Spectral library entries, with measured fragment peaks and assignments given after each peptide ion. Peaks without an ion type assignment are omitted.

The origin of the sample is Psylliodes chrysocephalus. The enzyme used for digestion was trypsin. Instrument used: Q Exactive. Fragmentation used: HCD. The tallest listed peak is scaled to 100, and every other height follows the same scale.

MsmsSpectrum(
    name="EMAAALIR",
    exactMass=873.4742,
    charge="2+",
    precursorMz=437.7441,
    peaks=[(84.0449, 8, "immonium E-H2O"), (86.0969, 100, "immonium L/I"), (102.0553, 11, "a1"), (104.0532, 14, "immonium M"), (115.0868, 18, "internal AA-CO"), (143.0815, 24, "internal AA"), (157.1336, 16, "internal AL-CO"), (158.0920, 4, "y1-NH3"), (175.0895, 5, "internal MA-CO"), (175.1189, 45, "y1"), (185.1289, 12, "internal AL"), (199.1805, 14, "internal LI-CO"), (203.0840, 4, "internal MA"), (214.1187, 6, "internal AAA"), (227.1745, 4, "internal LI"), (233.0953, 66, "a2"), (236.6640, 2, "y4 2+"), (243.0797, 18, "b2-H2O"), (256.1654, 2, "internal AAL"), (261.0904, 17, "b2"), (271.1765, 8, "y2-NH3"), (288.2026, 27, "y2"), (314.1165, 51, "b3-H2O"), (327.2028, 2, "internal AAAL"), (332.1275, 4, "b3"), (384.2585, 2, "y3-NH3"), (385.1529, 19, "b4-H2O"), (401.2869, 50, "y3"), (456.1894, 5, "b5-H2O"), (472.3239, 79, "y4"), (543.3615, 54, "y5"), (614.4001, 64, "y6")]
)
Probability correct: 0.99

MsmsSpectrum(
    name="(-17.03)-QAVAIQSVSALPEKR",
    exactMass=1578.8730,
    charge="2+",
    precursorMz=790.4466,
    peaks=[(157.1337, 13, "internal AI-CO"), (171.1128, 2, "internal AV"), (175.1190, 14, "y1"), (185.1286, 7, "internal AI"), (198.0865, 2, "internal QS-H2O"), (216.0982, 5, "internal QS"), (242.1490, 8, "internal IQ"), (254.1495, 8, "a3"), (258.1443, 1, "internal EK"), (272.1627, 1, "internal SAL"), (282.1447, 39, "b3"), (282.1791, 2, "internal ALP"), (303.2135, 17, "y2"), (313.1878, 6, "internal AIQ"), (325.1868, 15, "a4"), (329.1840, 2, "internal IQS"), (353.1815, 100, "b4"), (355.1961, 4, "internal PEK"), (438.2706, 22, "a5"), (466.2658, 48, "b5"), (529.3096, 43, "y4"), (548.8114, 5, "y10-H2O 2+"), (549.3056, 8, "y10-NH3 2+"), (557.8142, 13, "y10 2+"), (594.3259, 8, "b6"), (614.3555, 10, "y11 2+"), (642.3946, 12, "y5"), (649.8787, 10, "y12 2+"), (663.3480, 11, "b7-H2O"), (681.3596, 9, "b7"), (699.4142, 4, "y13 2+"), (713.4321, 13, "y6"), (762.4146, 10, "b8-H2O"), (781.9357, 7, "p-NH3 2+"), (800.4636, 51, "y7"), (849.4488, 2, "b9-H2O"), (899.5317, 24, "y8"), (986.5637, 54, "y9"), (1096.6136, 2, "y10-H2O"), (1097.5973, 9, "y10-NH3"), (1114.6210, 55, "y10"), (1227.7018, 10, "y11")]
)
Probability correct: 0.99

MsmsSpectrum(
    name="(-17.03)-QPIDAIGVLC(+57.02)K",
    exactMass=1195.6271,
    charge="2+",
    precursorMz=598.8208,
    peaks=[(84.0450, 4, "a1"), (84.0816, 5, "immonium K-NH3"), (86.0970, 85, "immonium L/I"), (101.0715, 2, "immonium Q"), (129.1024, 10, "y1-H2O"), (130.0864, 8, "y1-NH3"), (133.0428, 7, "immonium C(cam)"), (143.1185, 2, "internal IG-CO"), (147.1128, 17, "y1"), (159.0768, 1, "internal DA-CO"), (171.1128, 2, "internal IG"), (181.0969, 11, "a2"), (187.0714, 3, "internal DA"), (201.1235, 11, "internal ID-CO"), (209.0922, 25, "b2"), (229.1186, 24, "internal ID"), (270.1810, 7, "internal IGV"), (274.1215, 9, "internal LC(+57.02)"), (289.1334, 7, "y2-H2O"), (290.1172, 4, "y2-NH3"), (294.1808, 14, "a3"), (300.1556, 16, "internal IDA"), (307.1432, 51, "y2"), (322.1768, 2, "b3"), (341.2185, 1, "internal AIGV"), (357.1767, 2, "internal DAIG"), (402.2169, 2, "y3-H2O"), (409.2072, 5, "a4"), (420.2278, 41, "y3"), (430.2123, 4, "internal GVLC(+57.02)"), (437.2030, 100, "b4"), (480.2462, 2, "a5"), (508.2407, 52, "b5"), (519.3002, 7, "y4"), (576.3176, 89, "y5"), (593.3267, 4, "a6"), (621.3240, 5, "b6"), (660.3328, 2, "b7-H2O"), (678.3450, 8, "b7"), (689.4031, 35, "y6"), (760.4378, 21, "y7"), (857.4498, 1, "y8-H2O"), (875.4655, 25, "y8"), (988.5437, 5, "y9")]
)
Probability correct: 0.99

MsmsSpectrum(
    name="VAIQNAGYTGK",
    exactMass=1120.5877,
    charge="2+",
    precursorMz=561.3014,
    peaks=[(84.0447, 2, "immonium Q-NH3"), (84.0815, 6, "immonium K-NH3"), (86.0969, 100, "immonium L/I"), (101.0714, 10, "immonium Q"), (129.1020, 16, "y1-H2O"), (143.1179, 47, "a2"), (147.1126, 9, "y1"), (157.1336, 18, "internal AI-CO"), (171.1128, 76, "b2"), (185.1283, 9, "internal AI"), (204.1340, 19, "y2"), (242.1494, 25, "internal IQ"), (243.1081, 6, "internal QN"), (284.1966, 13, "b3"), (305.1809, 27, "y3"), (313.1862, 4, "internal AIQ"), (356.1925, 3, "internal IQN"), (410.6989, 14, "y8-H2O 2+"), (419.7050, 8, "y8 2+"), (467.7307, 3, "y9-NH3 2+"), (468.2423, 9, "y4"), (476.2469, 11, "y9 2+"), (509.2752, 2, "b5-NH3"), (525.2665, 26, "y5"), (552.2920, 7, "p-H2O 2+"), (596.3044, 22, "y6"), (693.3167, 6, "y7-NH3"), (710.3466, 61, "y7"), (820.3923, 6, "y8-H2O"), (821.3743, 33, "y8-NH3"), (838.4056, 43, "y8"), (951.4882, 27, "y9"), (1022.5290, 18, "y10")]
)
Probability correct: 0.99

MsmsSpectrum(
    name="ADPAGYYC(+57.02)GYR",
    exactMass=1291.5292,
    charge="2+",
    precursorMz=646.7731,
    peaks=[(136.0758, 14, "immonium Y"), (141.1021, 36, "internal PA-CO"), (159.0767, 11, "a2"), (169.0972, 38, "internal PA"), (175.1190, 11, "y1"), (185.0907, 3, "internal DP-CO"), (187.0718, 10, "b2"), (213.0874, 6, "internal DP"), (226.1188, 18, "internal PAG"), (266.1099, 3, "b3-H2O"), (284.1237, 15, "b3"), (324.0991, 3, "internal YC(+57.02)"), (327.1640, 2, "a4"), (355.1583, 3, "b4"), (359.6496, 1, "y5 2+"), (389.1819, 7, "internal PAGY"), (395.2032, 6, "y3"), (412.1821, 5, "b5"), (538.2033, 1, "y4-NH3"), (553.7396, 100, "y9 2+"), (555.2332, 13, "y4"), (575.2425, 3, "b6"), (718.2979, 32, "y5"), (881.3571, 16, "y6"), (938.3827, 80, "y7"), (1009.4196, 44, "y8"), (1106.4736, 15, "y9")]
)
Probability correct: 0.99

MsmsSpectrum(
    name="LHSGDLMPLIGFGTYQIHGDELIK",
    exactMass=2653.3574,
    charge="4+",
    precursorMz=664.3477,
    peaks=[(251.1501, 10, "b2"), (260.1959, 6, "y2"), (426.2076, 12, "b8 2+"), (510.2278, 10, "b5"), (605.3030, 8, "b6-H2O"), (608.3168, 7, "y10 2+"), (623.3162, 37, "b6"), (634.3466, 11, "y17 3+"), (674.3678, 22, "y6"), (678.3564, 13, "y12-H2O 2+"), (687.3564, 21, "y12 2+"), (726.3602, 7, "a7"), (736.3440, 10, "b7-H2O"), (754.3571, 100, "b7"), (760.8903, 14, "y13 2+"), (780.3936, 5, "y14-H2O 2+"), (789.4016, 50, "y14 2+"), (811.4247, 33, "y7"), (837.4366, 6, "y15-NH3 2+"), (845.9415, 28, "y15 2+"), (924.5226, 11, "y8"), (936.4916, 6, "a9"), (951.0118, 7, "y17 2+"), (964.4894, 28, "b9"), (1035.5481, 5, "y9-NH3"), (1052.5698, 8, "y9"), (1215.6223, 8, "y10")]
)
Probability correct: 0.99